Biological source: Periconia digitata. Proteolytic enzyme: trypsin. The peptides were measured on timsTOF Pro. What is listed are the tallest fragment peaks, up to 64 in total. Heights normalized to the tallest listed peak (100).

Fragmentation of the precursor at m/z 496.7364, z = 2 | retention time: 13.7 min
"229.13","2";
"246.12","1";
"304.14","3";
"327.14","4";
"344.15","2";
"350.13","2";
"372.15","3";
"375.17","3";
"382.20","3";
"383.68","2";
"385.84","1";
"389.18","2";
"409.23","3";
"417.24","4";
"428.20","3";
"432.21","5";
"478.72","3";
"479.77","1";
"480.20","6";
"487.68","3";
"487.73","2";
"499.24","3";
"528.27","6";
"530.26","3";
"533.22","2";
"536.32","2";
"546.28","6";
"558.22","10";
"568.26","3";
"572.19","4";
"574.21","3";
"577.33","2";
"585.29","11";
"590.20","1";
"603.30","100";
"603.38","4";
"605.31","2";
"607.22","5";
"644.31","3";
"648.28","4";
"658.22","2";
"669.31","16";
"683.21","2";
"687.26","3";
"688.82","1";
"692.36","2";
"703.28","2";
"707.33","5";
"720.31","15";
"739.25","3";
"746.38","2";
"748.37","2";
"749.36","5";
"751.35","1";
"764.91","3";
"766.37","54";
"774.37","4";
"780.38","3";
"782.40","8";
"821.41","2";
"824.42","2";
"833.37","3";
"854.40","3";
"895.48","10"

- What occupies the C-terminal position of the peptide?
  Arginine, written R.

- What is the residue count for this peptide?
  8 residues long.

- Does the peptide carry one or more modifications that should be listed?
  None.

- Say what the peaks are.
  417.24 -> y3, 546.28 -> y4, 603.30 -> y5, 766.37 -> y6, 383.68 -> y6^2+, 432.21 -> y7^2+, 528.27 -> y4-H2O, 585.29 -> y5-H2O, 748.37 -> y6-H2O, 375.17 -> y6-NH3^2+, 372.15 -> b3-H2O, 558.22 -> b5-H2O, 487.73 -> parent-H2O^2+, 350.13 -> internal YGE

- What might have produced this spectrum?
  EPYGELER
Assignment confidence: very high
Alternatives: -

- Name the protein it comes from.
  DUF3824 domain-containing protein (PDIGIT_LOCUS8536, A0A9W4UGU3), residues 134 to 141.

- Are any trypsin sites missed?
  No.

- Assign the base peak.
  m/z 603.30 represents y5, namely the last 5 residues (GELER), charge 1+.

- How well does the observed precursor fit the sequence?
  The m/z should be 496.7378 in theory, so the error is -2.8 ppm.